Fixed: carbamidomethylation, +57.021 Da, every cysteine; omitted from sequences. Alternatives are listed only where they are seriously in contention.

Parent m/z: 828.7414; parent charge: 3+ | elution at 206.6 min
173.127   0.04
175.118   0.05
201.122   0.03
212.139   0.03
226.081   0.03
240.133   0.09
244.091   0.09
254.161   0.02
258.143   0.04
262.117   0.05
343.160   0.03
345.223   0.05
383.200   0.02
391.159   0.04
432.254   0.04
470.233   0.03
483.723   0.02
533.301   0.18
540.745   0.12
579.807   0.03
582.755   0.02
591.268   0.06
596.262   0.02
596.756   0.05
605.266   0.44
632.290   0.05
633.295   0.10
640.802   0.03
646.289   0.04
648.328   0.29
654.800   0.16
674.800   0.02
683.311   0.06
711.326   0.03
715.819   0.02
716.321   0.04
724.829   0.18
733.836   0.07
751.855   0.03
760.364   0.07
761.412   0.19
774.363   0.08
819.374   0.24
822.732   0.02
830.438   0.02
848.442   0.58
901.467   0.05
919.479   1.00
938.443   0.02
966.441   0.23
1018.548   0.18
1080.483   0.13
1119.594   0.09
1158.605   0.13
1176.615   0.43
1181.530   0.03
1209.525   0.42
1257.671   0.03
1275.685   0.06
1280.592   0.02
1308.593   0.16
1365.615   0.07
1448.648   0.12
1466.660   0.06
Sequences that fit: {"RPESYWFNEVGTVASIDTSGIR": "99%"}
Formula: C110H166N30O36
Precursor error: -2.3 ppm
Explained intensity: 95%
Cleavages seen: 19 of 21
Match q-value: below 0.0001
Stretches of unproven order: R1-P2, G20-I21
Marked peaks:
173.127   0.04 (int TV-CO)
175.118   0.05 (y(1))
201.122   0.03 (int TV)
212.139   0.03 (n/a)
226.081   0.03 (int NE-H2O)
240.133   0.09 (int VGT-H2O)
244.091   0.09 (int NE)
254.161   0.02 (b(2))
258.143   0.04 (int VGT)
262.117   0.05 (int FN)
343.160   0.03 (int NEV)
345.223   0.05 (y(3))
383.200   0.02 (b(3))
391.159   0.04 (int FNE)
432.254   0.04 (y(4))
470.233   0.03 (b(4))
483.723   0.02 (b(7)^2)
533.301   0.18 (y(5))
540.745   0.12 (b(8)^2)
579.807   0.03 (y(12)-H2O^2)
582.755   0.02 (n/a)
591.268   0.06 (n/a)
596.262   0.02 (b(9)-H2O^2)
596.756   0.05 (b(9)-NH3^2)
605.266   0.44 (b(9)^2)
632.290   0.05 (n/a)
633.295   0.10 (b(5))
640.802   0.03 (n/a)
646.289   0.04 (b(10)-NH3^2)
648.328   0.29 (y(6))
654.800   0.16 (b(10)^2)
674.800   0.02 (b(11)-NH3^2)
683.311   0.06 (b(11)^2)
711.326   0.03 (n/a)
715.819   0.02 (n/a)
716.321   0.04 (n/a)
724.829   0.18 (b(12)-H2O^2)
733.836   0.07 (b(12)^2)
751.855   0.03 (n/a)
760.364   0.07 (n/a)
761.412   0.19 (y(7))
774.363   0.08 (b(13)-H2O^2)
819.374   0.24 (b(6))
822.732   0.02 (precursor-H2O^3)
830.438   0.02 (y(8)-H2O)
848.442   0.58 (y(8))
901.467   0.05 (y(9)-H2O)
919.479   1.00 (y(9))
938.443   0.02 (a(7))
966.441   0.23 (b(7))
1018.548   0.18 (y(10))
1080.483   0.13 (b(8))
1119.594   0.09 (y(11))
1158.605   0.13 (y(12)-H2O)
1176.615   0.43 (y(12))
1181.530   0.03 (a(9))
1209.525   0.42 (b(9))
1257.671   0.03 (y(13)-H2O)
1275.685   0.06 (y(13))
1280.592   0.02 (a(10))
1308.593   0.16 (b(10))
1365.615   0.07 (b(11))
1448.648   0.12 (b(12)-H2O)
1466.660   0.06 (b(12))

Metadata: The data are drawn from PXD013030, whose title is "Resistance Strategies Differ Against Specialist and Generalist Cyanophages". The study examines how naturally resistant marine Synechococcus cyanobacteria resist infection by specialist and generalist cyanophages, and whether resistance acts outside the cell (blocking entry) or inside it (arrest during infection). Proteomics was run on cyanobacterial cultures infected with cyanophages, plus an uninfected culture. Sample conditions: organism: Synechococcus; treatment: cyanophage infection. Proteins were subjected to digestion with trypsin. For these measurements the instrument was Q Exactive and fragmentation was done by HCD.